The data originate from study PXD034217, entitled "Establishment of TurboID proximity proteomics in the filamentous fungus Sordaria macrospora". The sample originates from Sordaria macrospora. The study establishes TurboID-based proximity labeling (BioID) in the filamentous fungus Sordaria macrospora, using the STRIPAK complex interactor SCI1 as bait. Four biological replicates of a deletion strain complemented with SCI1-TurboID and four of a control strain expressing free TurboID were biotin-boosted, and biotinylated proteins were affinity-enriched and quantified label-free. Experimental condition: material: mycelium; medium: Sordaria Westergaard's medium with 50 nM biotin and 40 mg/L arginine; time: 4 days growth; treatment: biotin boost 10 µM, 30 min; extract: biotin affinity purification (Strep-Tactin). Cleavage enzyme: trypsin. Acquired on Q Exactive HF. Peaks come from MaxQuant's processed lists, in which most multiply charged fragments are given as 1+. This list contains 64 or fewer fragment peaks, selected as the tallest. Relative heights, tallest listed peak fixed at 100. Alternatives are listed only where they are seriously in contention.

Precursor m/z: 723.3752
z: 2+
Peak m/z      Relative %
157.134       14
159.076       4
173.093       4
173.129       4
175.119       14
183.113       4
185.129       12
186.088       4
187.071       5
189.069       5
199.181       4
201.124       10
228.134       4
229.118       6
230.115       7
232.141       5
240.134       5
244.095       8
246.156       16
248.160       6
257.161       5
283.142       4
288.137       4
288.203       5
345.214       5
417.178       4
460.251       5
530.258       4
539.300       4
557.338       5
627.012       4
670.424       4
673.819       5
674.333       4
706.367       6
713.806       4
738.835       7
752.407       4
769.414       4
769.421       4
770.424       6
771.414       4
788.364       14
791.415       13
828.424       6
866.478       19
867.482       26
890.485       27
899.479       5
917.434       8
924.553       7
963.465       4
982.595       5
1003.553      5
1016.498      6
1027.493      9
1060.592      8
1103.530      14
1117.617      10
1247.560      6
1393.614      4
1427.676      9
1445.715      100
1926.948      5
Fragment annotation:
y1	175.119
y2	232.141
y8	917.434
y9	1016.498
y10	1103.530
b2	173.093
b3	230.115
Plausible peptides: {"TAGLSVDEVQVDGR": 0.90}
Mods: none
Elemental formula: C59H100N18O24
Monoisotopic mass: 1444.7158 Da
Error: +13.9 ppm
Intensity explained: 10%
Backbone bonds with an ion: 7 of 13
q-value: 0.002
Protein match: Calcium-transporting ATPase (SMACR_03383, A0A8S8ZPZ8)
Protein positions: 239-252
Observed mass: 1444.736 Da
Residues whose order the peaks leave open: T1-A2, D7-D12